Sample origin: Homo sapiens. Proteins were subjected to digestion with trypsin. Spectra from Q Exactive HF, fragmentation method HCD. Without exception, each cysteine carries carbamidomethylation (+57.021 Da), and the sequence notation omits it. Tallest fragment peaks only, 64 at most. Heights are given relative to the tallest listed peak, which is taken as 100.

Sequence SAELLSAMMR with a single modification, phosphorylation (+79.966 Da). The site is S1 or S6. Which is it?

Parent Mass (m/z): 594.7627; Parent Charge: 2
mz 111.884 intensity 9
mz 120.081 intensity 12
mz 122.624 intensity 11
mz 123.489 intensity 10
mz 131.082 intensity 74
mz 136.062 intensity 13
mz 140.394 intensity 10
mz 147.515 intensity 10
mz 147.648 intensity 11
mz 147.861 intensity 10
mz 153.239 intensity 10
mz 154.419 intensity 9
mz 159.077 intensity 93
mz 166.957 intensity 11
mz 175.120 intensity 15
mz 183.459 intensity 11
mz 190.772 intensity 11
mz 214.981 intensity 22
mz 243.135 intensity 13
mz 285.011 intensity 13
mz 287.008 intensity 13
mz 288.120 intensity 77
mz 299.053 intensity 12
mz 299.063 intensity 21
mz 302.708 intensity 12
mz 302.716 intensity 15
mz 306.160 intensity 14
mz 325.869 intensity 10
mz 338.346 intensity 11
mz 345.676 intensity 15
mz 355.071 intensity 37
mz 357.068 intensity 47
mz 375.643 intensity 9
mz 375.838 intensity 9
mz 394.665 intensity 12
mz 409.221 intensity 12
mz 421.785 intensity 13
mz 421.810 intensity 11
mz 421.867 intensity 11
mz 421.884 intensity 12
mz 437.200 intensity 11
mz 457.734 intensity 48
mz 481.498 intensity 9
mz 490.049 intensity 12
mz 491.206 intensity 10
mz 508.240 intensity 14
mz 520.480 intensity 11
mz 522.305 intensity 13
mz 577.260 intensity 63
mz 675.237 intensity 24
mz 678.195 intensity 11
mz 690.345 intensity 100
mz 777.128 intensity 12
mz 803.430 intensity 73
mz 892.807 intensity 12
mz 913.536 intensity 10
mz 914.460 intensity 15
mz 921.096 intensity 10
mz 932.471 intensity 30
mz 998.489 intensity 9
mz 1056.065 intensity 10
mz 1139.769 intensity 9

The ion evidence from b2 at 159.077, b3 at 288.120 and y5 at 675.237 matches a modified S6 and not a modification on S1. Answer: S6 (SAELLS[Phospho]AMMR).

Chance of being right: 99%
Assignments:
  175.120 y1
  306.160 y2
  437.200 y3
  508.240 y4
  675.237 y5
  394.665 y6^2+
  159.077 b2
  288.120 b3
  577.260 y5-H3PO4
  690.345 y6-H3PO4
  345.676 y6-H3PO4^2+
  803.430 y7-H3PO4
  932.471 y8-H3PO4
  131.082 a2
  243.135 internal-EL